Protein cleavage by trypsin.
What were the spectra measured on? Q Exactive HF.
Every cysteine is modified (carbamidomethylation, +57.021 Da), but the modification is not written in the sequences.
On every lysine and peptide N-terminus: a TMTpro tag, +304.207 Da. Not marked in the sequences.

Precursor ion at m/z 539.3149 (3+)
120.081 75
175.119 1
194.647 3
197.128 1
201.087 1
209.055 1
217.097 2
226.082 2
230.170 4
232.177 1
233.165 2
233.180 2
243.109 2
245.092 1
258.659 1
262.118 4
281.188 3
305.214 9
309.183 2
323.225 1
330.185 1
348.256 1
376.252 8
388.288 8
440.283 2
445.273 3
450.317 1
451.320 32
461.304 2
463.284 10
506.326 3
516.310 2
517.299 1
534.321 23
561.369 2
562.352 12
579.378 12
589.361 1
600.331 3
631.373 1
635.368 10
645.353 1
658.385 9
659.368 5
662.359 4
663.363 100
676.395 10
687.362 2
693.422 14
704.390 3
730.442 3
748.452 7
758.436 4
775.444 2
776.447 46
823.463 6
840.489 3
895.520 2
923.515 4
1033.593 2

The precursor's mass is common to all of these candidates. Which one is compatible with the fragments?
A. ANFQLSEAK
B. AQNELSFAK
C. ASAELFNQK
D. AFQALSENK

Selected: C, ASAELFNQK. Totals of matched b and y ions: 2 for A, 2 for B, 10 for C and 2 for D.

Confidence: near certain, 99%
Annotation: [(451.320, "y1"), (579.378, "y2"), (693.422, "y3"), (840.489, "y4"), (376.252, "b1"), (463.284, "b2"), (534.321, "b3"), (663.363, "b4"), (776.447, "b5"), (923.515, "b6"), (561.369, "y2-H2O"), (562.352, "y2-NH3"), (676.395, "y3-NH3"), (823.463, "y4-NH3"), (445.273, "b2-H2O"), (516.310, "b3-H2O"), (645.353, "b4-H2O"), (758.436, "b5-H2O"), (348.256, "a1"), (506.326, "a3"), (635.368, "a4"), (748.452, "a5"), (895.520, "a6"), (201.087, "AE internal"), (243.109, "NQ internal"), (262.118, "FN internal"), (120.081, "imm. F"), (305.214, "cleaved tag")]